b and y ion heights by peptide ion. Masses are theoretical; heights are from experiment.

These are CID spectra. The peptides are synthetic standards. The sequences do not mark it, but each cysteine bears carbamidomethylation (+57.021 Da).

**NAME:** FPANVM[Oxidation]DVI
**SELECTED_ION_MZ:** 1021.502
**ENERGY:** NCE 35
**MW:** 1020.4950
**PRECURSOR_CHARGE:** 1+
316.166   5 b_3
346.197   2 y_3
430.208   70 b_4
493.233   17 y_4
529.277   323 b_5
592.301   7 y_5
676.312   137 b_6
706.344   8 y_6
777.381   18 y_7
791.339   463 b_7
874.434   102 y_8
890.408   1000 b_8
$$$$

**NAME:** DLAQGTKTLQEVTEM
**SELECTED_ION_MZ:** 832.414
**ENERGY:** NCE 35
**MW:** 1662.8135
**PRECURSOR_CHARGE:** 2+
279.101   49 y_2
300.155   26 b_3
380.149   310 y_3
408.217   6 b_8 2+
428.214   26 b_4
479.217   96 y_4
485.235   12 b_5
586.283   96 b_6
590.300   28 y_10 2+
593.309   188 b_11 2+
608.260   143 y_5
618.811   12 y_11 2+
642.843   442 b_12 2+
682.840   76 y_12 2+
693.367   408 b_13 2+
714.378   100 b_7
718.359   78 y_13 2+
736.318   211 y_6
757.888   876 b_14 2+
774.901   81 y_14 2+
815.426   91 b_8
849.402   42 y_7
928.510   247 b_9
950.450   115 y_8
1056.568   389 b_10
1078.545   64 y_9
1179.593   24 y_10
1185.611   270 b_11
1236.614   115 y_11
1284.679   1000 b_12
1364.673   14 y_12
1385.727   301 b_13
1435.710   4 y_13
1514.770   4 b_14
$$$$

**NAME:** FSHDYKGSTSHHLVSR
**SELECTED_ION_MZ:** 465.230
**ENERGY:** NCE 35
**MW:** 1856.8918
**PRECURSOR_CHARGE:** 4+
175.119   64 y_1
181.113   7 y_3 2+
204.459   1 y_5 3+
235.108   42 b_2
237.655   11 y_4 2+
244.100   11 b_4 2+
250.145   7 y_6 3+
260.122   1 b_6 3+
262.151   36 y_2
279.129   4 b_7 3+
279.156   4 y_7 3+
306.185   334 y_5 2+
308.140   10 b_8 3+
341.823   25 b_9 3+
341.849   25 y_9 3+
361.219   239 y_3
372.167   43 b_3
374.714   81 y_6 2+
389.680   98 b_6 2+
403.555   56 y_11 3+
416.520   127 b_11 3+
418.190   106 b_7 2+
418.230   106 y_7 2+
457.909   1000 y_12 3+
474.303   235 y_4
487.194   659 b_4
496.251   123 y_13 3+
499.901   126 b_13 3+
512.230   59 b_9 2+
512.270   59 y_9 2+
532.923   59 b_14 3+
540.781   795 y_10 2+
541.938   353 y_14 3+
561.934   75 b_15 3+
604.828   44 y_11 2+
611.362   95 y_5
624.276   347 b_11 2+
650.257   149 b_5
686.360   79 y_12 2+
692.805   42 b_12 2+
743.873   33 y_13 2+
748.421   7 y_6
749.347   12 b_13 2+
778.352   17 b_6
835.373   6 b_7
835.453   6 y_7
936.501   2 y_8
1110.485   1 b_10
$$$$

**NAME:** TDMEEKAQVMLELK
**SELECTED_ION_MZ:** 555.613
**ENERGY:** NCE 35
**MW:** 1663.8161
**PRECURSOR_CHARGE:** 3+
195.123   1 y_3 2+
217.082   74 b_2
260.197   36 y_2
317.186   12 y_5 2+
348.122   28 b_3
389.239   20 y_3
403.173   14 b_7 2+
466.268   42 y_8 2+
467.203   41 b_8 2+
477.165   70 b_4
502.324   59 y_4
516.737   59 b_9 2+
530.315   83 y_9 2+
582.257   25 b_10 2+
594.836   108 y_10 2+
606.208   29 b_5
633.364   86 y_5
638.799   20 b_11 2+
659.358   226 y_11 2+
703.321   49 b_12 2+
724.878   1000 y_12 2+
732.432   470 y_6
734.303   8 b_6
759.863   14 b_13 2+
782.391   59 y_13 2+
805.340   148 b_7
860.491   5 y_7
931.528   14 y_8
933.398   18 b_8
1032.467   6 b_9
1059.623   2 y_9
1163.507   1 b_10
1188.666   1 y_10
1276.591   1 b_11
$$$$

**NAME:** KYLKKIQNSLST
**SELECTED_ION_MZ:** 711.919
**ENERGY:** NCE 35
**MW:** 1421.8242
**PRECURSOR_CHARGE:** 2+
207.098   3 y_2
292.166   23 b_2
320.182   4 y_3
405.250   95 b_3
407.214   17 y_4
451.795   20 b_7 2+
508.816   38 b_8 2+
509.798   35 y_9 2+
521.257   51 y_5
533.345   126 b_4
552.332   60 b_9 2+
566.340   35 y_10 2+
608.874   951 b_10 2+
647.872   530 y_11 2+
649.315   159 y_6
652.390   1000 b_11 2+
661.440   234 b_5
762.399   51 y_7
774.524   146 b_6
890.494   199 y_8
902.582   123 b_7
1016.625   60 b_8
1018.589   130 y_9
1103.657   32 b_9
1131.673   127 y_10
1216.741   28 b_10
1294.737   60 y_11
1303.773   1 b_11
$$$$

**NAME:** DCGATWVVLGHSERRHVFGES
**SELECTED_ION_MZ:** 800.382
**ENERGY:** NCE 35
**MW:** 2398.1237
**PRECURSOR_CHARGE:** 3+
235.092   4 y_2
276.065   36 b_2
292.114   5 y_3
333.086   42 b_3
338.158   3 y_6 2+
404.123   29 b_4
416.209   9 y_7 2+
439.182   5 y_4
494.260   30 y_8 2+
505.171   21 b_5
538.251   6 y_5
598.779   28 b_11 2+
602.297   34 y_10 2+
642.296   17 b_12 2+
670.826   58 y_11 2+
675.310   34 y_6
691.250   53 b_6
699.337   114 y_12 2+
706.817   12 b_13 2+
784.867   38 b_14 2+
790.319   24 b_7
805.413   10 y_14 2+
831.411   14 y_7
854.948   298 y_15 2+
862.918   23 b_15 2+
889.387   19 b_8
947.987   468 y_16 2+
980.982   43 b_17 2+
987.512   27 y_8
998.511   629 y_17 2+
1002.471   22 b_9
1034.030   188 y_18 2+
1054.516   96 b_18 2+
1059.493   11 b_10
1062.540   1000 y_19 2+
1083.026   15 b_19 2+
1116.554   9 y_9
1142.556   7 y_20 2+
1196.552   8 b_11
1203.587   6 y_10
1283.584   5 b_12
1340.645   2 y_11
1397.667   5 y_12
1412.626   4 b_13
$$$$

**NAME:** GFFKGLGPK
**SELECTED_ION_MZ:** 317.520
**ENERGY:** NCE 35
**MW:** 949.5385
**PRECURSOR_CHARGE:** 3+
122.586   1 y_2 2+
147.113   7 y_1
151.097   2 y_3 2+
205.097   107 b_2
207.639   2 y_4 2+
236.150   2 y_5 2+
240.634   2 b_4 2+
244.166   4 y_2
269.145   1 b_5 2+
300.197   13 y_6 2+
301.187   27 y_3
325.687   6 b_6 2+
352.166   2 b_3
354.197   4 b_7 2+
373.732   1000 y_7 2+
414.271   1 y_4
447.266   7 y_8 2+
471.293   8 y_5
480.261   2 b_4
537.282   2 b_5
599.388   1 y_6
650.366   1 b_6
746.456   1 y_7
$$$$

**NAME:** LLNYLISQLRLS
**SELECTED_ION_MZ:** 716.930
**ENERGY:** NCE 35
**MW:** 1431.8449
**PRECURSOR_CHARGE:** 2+
219.134   39 y_2
227.175   14 b_2
341.218   40 b_3
352.208   1 y_6 2+
375.235   203 y_3
465.293   1 y_8 2+
488.319   337 y_4
504.282   99 b_4
546.824   2 y_9 2+
603.846   38 y_10 2+
607.866   1000 b_10 2+
616.378   133 y_5
617.366   205 b_5
660.388   16 y_11 2+
664.408   436 b_11 2+
703.410   396 y_6
730.450   122 b_6
816.494   307 y_7
817.482   129 b_7
929.578   168 y_8
945.540   162 b_8
1058.625   163 b_9
1092.641   53 y_9
1206.684   57 y_10
1214.726   320 b_10
1319.768   2 y_11
1327.810   2 b_11
$$$$

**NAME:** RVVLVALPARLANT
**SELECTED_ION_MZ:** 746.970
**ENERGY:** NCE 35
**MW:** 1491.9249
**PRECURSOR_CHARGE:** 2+
234.108   5 y_2
256.177   7 b_2
305.146   2 y_3
355.245   20 b_3
376.263   3 b_7 2+
418.230   5 y_4
428.256   3 y_8 2+
460.308   4 b_9 2+
463.775   1 y_9 2+
468.329   43 b_4
513.309   3 y_10 2+
538.359   221 b_10 2+
567.398   91 b_5
574.331   32 y_5
594.901   44 b_11 2+
619.385   4 y_12 2+
630.419   156 b_12 2+
638.435   263 b_6
645.368   10 y_6
668.919   7 y_13 2+
687.441   1000 b_13 2+
742.421   25 y_7
751.519   314 b_7
848.572   11 b_8
855.505   97 y_8
919.609   67 b_9
926.542   196 y_9
1025.610   136 y_10
1075.710   5 b_10
1138.694   99 y_11
1188.794   2 b_11
1237.763   117 y_12
1259.831   5 b_12
1336.831   153 y_13
1373.874   3 b_13
$$$$